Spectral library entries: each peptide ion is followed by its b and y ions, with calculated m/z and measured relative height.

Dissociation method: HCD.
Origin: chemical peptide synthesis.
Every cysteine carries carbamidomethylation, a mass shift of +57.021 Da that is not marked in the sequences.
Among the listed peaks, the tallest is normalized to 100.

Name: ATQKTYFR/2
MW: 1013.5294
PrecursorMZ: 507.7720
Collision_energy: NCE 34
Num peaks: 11
173.092 24 b2
175.119 33 y1
322.187 100 y2
420.716 30 b7^2
429.246 38 b4
485.251 37 y3
530.293 25 b5
586.298 28 y4
693.357 9 b6
842.452 19 y6
943.500 16 y7

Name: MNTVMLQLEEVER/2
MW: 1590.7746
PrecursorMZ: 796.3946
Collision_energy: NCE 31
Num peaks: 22
175.119 28 y1
246.091 51 b2
304.162 9 y2
347.138 49 b3
403.230 14 y3
446.207 16 b4
451.733 3 y7^2
532.273 15 y4
573.795 1 y9^2
577.247 2 b5
661.315 23 y5
774.399 31 y6
818.390 1 b7
902.458 45 y7
1015.542 63 y8
1060.517 1 b9
1146.582 100 y9
1189.559 2 b10
1245.651 23 y10
1346.698 19 y11
1417.670 1 b12
1460.741 3 y12

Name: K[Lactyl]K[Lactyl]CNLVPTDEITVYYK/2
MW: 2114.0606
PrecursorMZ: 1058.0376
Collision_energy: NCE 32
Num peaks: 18
147.113 79 y1
310.176 3 y2
401.239 68 b2
473.239 27 y3
600.800 33 b9^2
673.356 15 y5
777.906 8 y13^2
786.440 1 y6
821.921 9 b13^2
887.466 7 b6
957.979 1 y15^2
984.518 5 b7
1030.509 31 y8
1228.610 100 y10
1327.678 10 y11
1329.635 6 b10
1440.762 1 y12
1554.805 2 y13

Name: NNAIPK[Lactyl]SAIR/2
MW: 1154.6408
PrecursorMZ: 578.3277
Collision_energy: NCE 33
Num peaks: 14
175.119 8 y1
229.093 33 b2
300.130 47 b3
359.240 1 y3
372.224 9 y6^2
413.214 1 b4
428.766 1 y7^2
446.272 2 y4
646.388 2 y5
743.441 100 y6
856.525 14 y7
868.452 1 b8
927.562 11 y8
981.536 1 b9

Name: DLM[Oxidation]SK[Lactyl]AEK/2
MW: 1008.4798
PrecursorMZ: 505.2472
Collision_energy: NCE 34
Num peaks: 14
147.113 20 y1
229.118 31 b2
274.158 1 y4^2
276.155 8 y2
347.193 34 y3
376.154 16 b3
391.192 6 y6^2
447.734 6 y7^2
463.186 1 b4
547.309 22 y4
634.341 100 y5
663.302 1 b5
734.339 1 b6
781.376 88 y6

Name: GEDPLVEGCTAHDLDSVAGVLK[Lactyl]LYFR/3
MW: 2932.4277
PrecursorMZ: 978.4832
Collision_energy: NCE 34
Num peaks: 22
175.119 40 y1
187.071 22 b2
243.129 8 y3^2
302.098 25 b3
322.187 27 y2
399.151 9 b4
485.251 28 y3
512.235 20 b5
598.335 36 y4
611.304 27 b6
740.346 14 b7
798.451 51 y5
902.983 8 y15^2
911.535 70 y6
1010.603 9 y7
1067.625 95 y8
1138.662 100 y9
1237.730 18 y10
1324.762 25 y11
1439.789 14 y12
1552.873 18 y13
1667.900 22 y14

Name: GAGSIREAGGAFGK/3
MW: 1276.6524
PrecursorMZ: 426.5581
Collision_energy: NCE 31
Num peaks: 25
129.066 34 b2
147.113 15 y1
186.087 5 b3
204.134 16 y2
240.134 1 y5^2
273.119 1 b4
304.164 8 y7^2
336.177 1 b7^2
351.203 9 y3
371.696 2 b8^2
386.203 1 b5
422.240 6 y4
446.735 4 y9^2
479.261 5 y5
503.277 9 y10^2
536.283 4 y6
542.305 1 b6
546.793 17 y11^2
575.304 100 y12^2
607.320 1 y7
610.823 1 y13^2
671.347 3 b7
736.362 3 y8
799.406 10 b9
856.427 1 b10